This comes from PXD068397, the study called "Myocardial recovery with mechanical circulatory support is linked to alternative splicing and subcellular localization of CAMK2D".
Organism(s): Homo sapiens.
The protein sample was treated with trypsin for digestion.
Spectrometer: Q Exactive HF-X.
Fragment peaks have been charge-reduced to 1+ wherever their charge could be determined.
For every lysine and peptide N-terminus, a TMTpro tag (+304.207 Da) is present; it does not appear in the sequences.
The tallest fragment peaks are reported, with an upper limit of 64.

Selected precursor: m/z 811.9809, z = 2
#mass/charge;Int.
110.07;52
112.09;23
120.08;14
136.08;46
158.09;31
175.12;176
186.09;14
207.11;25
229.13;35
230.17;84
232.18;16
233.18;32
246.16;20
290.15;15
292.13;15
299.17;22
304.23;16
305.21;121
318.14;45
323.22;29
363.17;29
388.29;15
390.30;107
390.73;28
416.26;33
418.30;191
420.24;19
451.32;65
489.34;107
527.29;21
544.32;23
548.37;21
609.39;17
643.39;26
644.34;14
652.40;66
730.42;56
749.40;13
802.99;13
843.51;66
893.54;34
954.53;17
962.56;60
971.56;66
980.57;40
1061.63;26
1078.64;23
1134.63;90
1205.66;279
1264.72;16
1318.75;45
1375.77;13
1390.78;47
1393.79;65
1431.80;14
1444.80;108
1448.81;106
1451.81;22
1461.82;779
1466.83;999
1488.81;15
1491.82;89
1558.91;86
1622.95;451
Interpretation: IAYQLSVQGLAR (secure, 99%)
Modifications: only the fixed ones
Formula: C67[13C]7H124N18[15N]2O20
Calculated mass: 1621.9476 Da
Matched intensity: 43%
Bonds covered: 11 of 11
From protein: Obscurin (OBSCN, Q5VST9)
Protein positions: 785-796
Protein's organism: Homo sapiens
Order not shown by the fragments: none
Assigned peaks: y1 +R = 175.12; y2 +A = 246.16; y4 +GL = 416.26; y5 +Q = 544.32; y6 +V = 643.39; y7 +S = 730.42; y8 +L = 843.51; y9 +Q = 971.56; y10 +Y = 1134.63; y11 +A = 1205.66; b1 +I = 418.30; b2 +A = 489.34; b3 +Y = 652.40; b5 +QL = 893.54; b6 +S = 980.57; b9 +VQG = 1264.72; y1-NH3 = 158.09; y2-NH3 = 229.13; y5-NH3 = 527.29; y9-NH3 = 954.53; b6-H2O = 962.56; b7-H2O = 1061.63; a1 = 390.30; precursor = 1622.95; internal-QGL = 299.17; internal-AYQ = 363.17; imm(R-NH3) = 112.09; imm(Y) = 136.08; tag ion = 305.21